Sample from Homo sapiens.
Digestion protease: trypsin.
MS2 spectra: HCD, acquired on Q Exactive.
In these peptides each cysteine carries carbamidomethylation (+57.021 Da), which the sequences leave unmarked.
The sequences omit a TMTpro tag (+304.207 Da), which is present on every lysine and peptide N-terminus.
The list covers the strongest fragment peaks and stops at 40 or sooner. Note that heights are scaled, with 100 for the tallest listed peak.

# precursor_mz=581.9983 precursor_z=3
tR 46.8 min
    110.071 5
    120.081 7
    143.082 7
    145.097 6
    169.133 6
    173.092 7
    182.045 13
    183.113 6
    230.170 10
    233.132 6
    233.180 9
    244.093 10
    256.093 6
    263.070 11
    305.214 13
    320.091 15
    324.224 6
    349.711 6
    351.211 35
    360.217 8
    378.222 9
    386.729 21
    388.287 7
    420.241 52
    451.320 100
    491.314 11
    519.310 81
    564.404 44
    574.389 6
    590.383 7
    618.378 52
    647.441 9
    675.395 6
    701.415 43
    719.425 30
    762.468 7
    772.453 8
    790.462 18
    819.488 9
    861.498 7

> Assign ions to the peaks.
y1	451.320
b2	519.310
b1	420.241
b3	618.378
y2	564.404
b4-H2O	701.415
b4	719.425
b5	790.462
GDM(ox) internal	320.091
tag ion	305.214
a2	491.314
DM(ox) internal	263.070
AGD internal	244.093
y3-CH4SO	647.441
y5-CH4SO	819.488
b5-H2O	772.453
a5	762.468
TA internal	173.092
a3	590.383
b6	861.498
AA internal	143.082
TA-CO internal	145.097

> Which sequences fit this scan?
DVVTAAGDM(ox)LK
Certainty: firm, 99%
Competing matches: nothing close

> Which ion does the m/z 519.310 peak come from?
The peak at m/z 519.310 belongs to b2, i.e. the first 2 residues (DV), charge 1+.

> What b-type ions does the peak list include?
b1, b2, b3, b4, b5 and b6.

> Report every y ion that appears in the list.
y1 and y2.

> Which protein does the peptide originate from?
Prosaposin (PSAP, P07602), residues 68 to 78.